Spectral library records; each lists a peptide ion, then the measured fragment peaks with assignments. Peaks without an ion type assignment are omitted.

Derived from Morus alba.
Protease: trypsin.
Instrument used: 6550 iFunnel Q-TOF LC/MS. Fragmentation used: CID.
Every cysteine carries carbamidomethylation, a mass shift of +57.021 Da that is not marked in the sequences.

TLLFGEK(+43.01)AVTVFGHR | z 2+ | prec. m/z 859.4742
86.097	48	immonium L/I
120.079	23	immonium F
175.121	35	y1
187.141	42	a2
215.139	72	b2
328.228	62	b3
342.154	25	int(FGH)
475.291	31	b4
516.271	55	y4
615.341	58	y5
622.332	34	y11²⁺
695.863	65	y12²⁺
716.387	86	y6
850.963	100	precursor-NH3²⁺
886.495	37	y8
1057.581	37	y9
1243.651	31	y11
Confidence in the match: fairly high, 90%